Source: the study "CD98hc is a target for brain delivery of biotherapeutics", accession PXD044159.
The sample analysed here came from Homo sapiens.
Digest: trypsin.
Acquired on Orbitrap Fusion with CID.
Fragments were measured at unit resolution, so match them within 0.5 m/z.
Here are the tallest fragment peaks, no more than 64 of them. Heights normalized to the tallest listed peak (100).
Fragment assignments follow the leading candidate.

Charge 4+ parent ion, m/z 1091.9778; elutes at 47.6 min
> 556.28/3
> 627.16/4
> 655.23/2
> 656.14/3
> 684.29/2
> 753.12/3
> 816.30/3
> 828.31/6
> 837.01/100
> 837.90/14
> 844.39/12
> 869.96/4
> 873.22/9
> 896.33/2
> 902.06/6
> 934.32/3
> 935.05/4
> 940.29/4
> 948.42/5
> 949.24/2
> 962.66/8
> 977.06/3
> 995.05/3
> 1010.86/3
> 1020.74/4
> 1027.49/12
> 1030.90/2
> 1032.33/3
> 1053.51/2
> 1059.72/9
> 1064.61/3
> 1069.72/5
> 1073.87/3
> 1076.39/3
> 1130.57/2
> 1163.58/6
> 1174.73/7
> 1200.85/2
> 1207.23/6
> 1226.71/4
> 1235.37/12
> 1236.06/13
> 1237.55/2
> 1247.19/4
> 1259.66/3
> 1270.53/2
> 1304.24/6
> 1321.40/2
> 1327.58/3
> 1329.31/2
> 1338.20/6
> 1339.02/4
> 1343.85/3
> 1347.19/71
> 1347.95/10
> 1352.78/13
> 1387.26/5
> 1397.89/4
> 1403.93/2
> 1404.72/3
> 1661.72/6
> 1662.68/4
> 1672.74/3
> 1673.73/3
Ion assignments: 655.23 -> y7; 1672.74 -> y16; 837.01 -> y16^2+; 1053.51 -> y20^2+; 1163.58 -> y22^2+ +YG; 1207.23 -> y23^2+ +S; 1235.37 -> y24^2+ +G; 1304.24 -> y25^2+ +H; 1352.78 -> y26^2+ +P; 556.28 -> b4; 684.29 -> b6 +AG; 844.39 -> b7 +C(+57.02); 1259.66 -> b11; 1661.72 -> b14 +QC(+57.02)N; 1130.57 -> b20^2+; 1347.19 -> b24^2+; 1662.68 -> b14 isotope; 1673.73 -> y16 isotope
Plausible peptides: {"(+229.16)-GVGLAGC(+57.02)PSAC(+57.02)QC(+57.02)NPHGSYGGTC(+57.02)DPATGQC(+57.02)SC(+57.02)RPGVGGLR": "very high"}
Modifications: a TMT 6/10/11-plex tag on the N-terminus, carbamidomethylation on C7, carbamidomethylation on C11, carbamidomethylation on C13, carbamidomethylation on C23, carbamidomethylation on C30 and carbamidomethylation on C32
Elemental formula: C171[13C]4H279N58[15N]O60S6
Monoisotopic mass: 4363.9023 Da
Precursor error: -4.6 ppm
Matched intensity: 55%
Cleavages seen: 12 of 39
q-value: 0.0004
Source protein: Agrin (AGRN, O00468)
Position in protein: 783-822
Measured neutral mass: 4363.882 Da
Order not fixed by the main ion series: G1-L4, A5-G6, P8-C11, Q12-N14, Y19-G20, G21-D24, P25-R33, P34-R40